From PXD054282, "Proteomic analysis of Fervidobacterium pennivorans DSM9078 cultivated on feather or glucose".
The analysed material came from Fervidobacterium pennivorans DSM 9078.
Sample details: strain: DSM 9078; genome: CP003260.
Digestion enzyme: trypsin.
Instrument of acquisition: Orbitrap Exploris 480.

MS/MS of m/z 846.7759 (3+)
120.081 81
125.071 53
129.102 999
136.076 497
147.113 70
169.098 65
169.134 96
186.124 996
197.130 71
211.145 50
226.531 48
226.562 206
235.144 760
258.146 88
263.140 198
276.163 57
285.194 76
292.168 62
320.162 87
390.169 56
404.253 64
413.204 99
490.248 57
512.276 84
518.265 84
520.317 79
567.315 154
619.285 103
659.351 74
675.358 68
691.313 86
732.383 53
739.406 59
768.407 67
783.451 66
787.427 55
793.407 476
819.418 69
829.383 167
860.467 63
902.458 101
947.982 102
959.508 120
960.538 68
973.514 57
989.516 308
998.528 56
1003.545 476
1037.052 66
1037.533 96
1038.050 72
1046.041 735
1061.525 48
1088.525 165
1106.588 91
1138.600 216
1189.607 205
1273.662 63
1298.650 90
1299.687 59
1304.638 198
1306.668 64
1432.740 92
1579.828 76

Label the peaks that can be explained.
147.113 = y1+ +K, 404.253 = y3+ +KE, 567.315 = y4+ +Y, 793.407 = y6+ +PE, 1003.545 = y8+ +PL, 1189.607 = y10+ +GE, 1304.638 = y11+ +D, 1432.740 = y12+ +K, 1579.828 = y13+ +F, 947.982 = y16++ +SEV, 1046.041 = y18++ +PV, 1138.600 = y20++ +GK, 263.140 = b2+ +YV, 320.162 = b3+ +G, 860.467 = b8+, 959.508 = b9+ +V, 1106.588 = b10+ +F, 675.358 = b12++ +KD, 129.102 = y1-H2O+, 258.146 = y2-H2O+, 1037.533 = y18-NH3++, 235.144 = a2+, 292.168 = a3+, 169.134 = PV-CO internal, 186.124 = GK internal, 197.130 = PV internal, 211.145 = PL internal, 285.194 = VGK internal, 390.169 = PEY internal, 413.204 = PVSE internal, 512.276 = PVSEV internal, 518.265 = PEYK internal, 120.081 = immonium F, 136.076 = immonium Y

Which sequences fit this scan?
YVGKPVSEVFKDGEPLPEYKEK [very high]

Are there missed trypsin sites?
Total missed: 2 (after K11 and K20).

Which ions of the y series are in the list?
y1, y3, y4, y6, y8, y10, y11, y12, y13, y16, y18 and y20.